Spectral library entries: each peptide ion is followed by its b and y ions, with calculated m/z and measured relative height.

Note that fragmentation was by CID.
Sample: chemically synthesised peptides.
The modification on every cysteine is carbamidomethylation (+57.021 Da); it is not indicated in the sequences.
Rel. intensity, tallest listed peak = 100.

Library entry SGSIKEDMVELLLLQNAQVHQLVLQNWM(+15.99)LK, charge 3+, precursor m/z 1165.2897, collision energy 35
407.2323	7	y3
424.6945	4	b8++
473.2718	7	b5
474.2288	7	b9++
524.2864	4	y8++
593.3116	7	y4
595.2921	11	b11++
602.3144	21	b6
644.8577	7	y10++
651.8341	4	b12++
707.3545	25	y5
708.3762	14	b13++
713.3872	25	y11++
717.3414	18	b7
762.9214	7	y12++
764.9182	7	b14++
826.9507	7	y13++
828.9475	7	b15++
835.4131	29	y6
848.3818	18	b8
862.4692	25	y14++
885.9689	7	b16++
919.4907	36	y15++
921.4875	29	b17++
947.4503	36	b9
948.4971	71	y7
983.5200	46	y16++
985.5168	7	b18++
1035.0510	11	b19++
1040.0620	39	y17++
1047.5656	36	y8
1076.4928	57	b10
1096.6041	100	y18++
1103.5804	25	b20++
1153.1461	11	y19++
1189.5769	29	b11
1209.6881	36	y20++
1224.1517	36	b22++
1274.2095	89	y21++
1288.7083	25	y10
1302.6610	43	b12
1323.7437	18	y22++
1330.2280	32	b24++
1389.2639	18	y23++
1394.2573	18	b25++
1415.7450	50	b13
1425.7671	50	y11
1446.7773	50	y24++
1451.2788	11	b26++
1511.2986	32	y25++
1524.8356	25	y12
1528.8291	29	b14
1544.3185	25	b27++
1575.3461	25	y26++
1617.8362	18	b28++
1631.8882	7	y27++
1652.8942	11	y13
1656.8877	14	b15
1674.3782	4	b29++
1675.4042	11	y28++
1723.9313	7	y14
1770.9307	4	b16
1837.9741	7	y15
1841.9678	14	b17
1970.0262	7	b18

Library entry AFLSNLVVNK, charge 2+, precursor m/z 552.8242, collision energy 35
219.1128	49	b2
261.1557	38	y2
286.6920	11	y5++
332.1969	26	b3
343.7134	3	y6++
360.2242	57	y3
387.2294	5	y7++
419.2289	14	b4
443.7715	42	y8++
459.2926	49	y4
517.3057	26	y9++
533.2719	20	b5
572.3766	17	y5
646.3559	28	b6
686.4196	30	y6
745.4243	30	b7
773.4516	92	y7
844.4927	29	b8
886.5356	100	y8
958.5356	18	b9

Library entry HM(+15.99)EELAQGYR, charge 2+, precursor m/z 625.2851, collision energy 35
285.1016	10	b2
395.2037	10	y3
414.1442	2	b3
523.2623	8	y4
543.1868	6	b4
556.7557	12	y9++
594.2994	100	y5
656.2708	4	b5
707.3835	12	y6
727.3079	2	b6
836.4261	14	y7
855.3665	5	b7
912.3880	1	b8
965.4687	46	y8
1075.4513	2	b9
1112.5040	19	y9

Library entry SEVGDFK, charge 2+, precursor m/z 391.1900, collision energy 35
147.1128	1	y1
217.0819	51	b2
294.1812	21	y2
316.1503	11	b3
373.1718	4	b4
466.2296	27	y4
488.1987	14	b5
565.2980	100	y5

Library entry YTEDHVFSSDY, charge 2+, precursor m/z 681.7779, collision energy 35
265.1183	7	b2
297.1081	29	y2
384.1401	8	y3
394.1609	1	b3
471.1722	25	y4
490.2114	3	b8++
509.1878	3	b4
533.7274	2	b9++
591.2409	100	b10++
600.2462	7	y10++
618.2406	21	y5
646.2467	7	b5
717.3090	6	y6
745.3151	35	b6
854.3679	3	y7
892.3835	91	b7
969.3948	6	y8
979.4156	31	b8
1066.4476	26	b9
1098.4375	17	y9
1181.4746	40	b10
1199.4851	4	y10

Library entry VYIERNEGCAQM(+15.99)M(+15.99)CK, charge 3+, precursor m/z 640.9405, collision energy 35
263.1390	9	b2
307.1435	3	y2
365.1400	2	y5++
376.2231	1	b3
400.6586	2	y6++
452.7298	1	b7++
454.1789	3	y3
481.2405	4	b8++
505.2657	2	b4
509.1847	4	y8++
561.2559	7	b9++
573.7059	1	y9++
596.7744	9	b10++
601.2142	9	y4
630.7274	4	y10++
660.8037	3	b11++
661.3668	4	b5
708.7780	5	y11++
729.2728	8	y5
734.3214	4	b12++
773.2993	22	y12++
775.4097	3	b6
800.3099	8	y6
807.8391	2	b13++
829.8413	100	y13++
887.8544	3	b14++
904.4523	3	b7
911.3730	8	y14++
960.3406	2	y7
961.4738	3	b8
1017.3621	2	y8
1121.5044	1	b9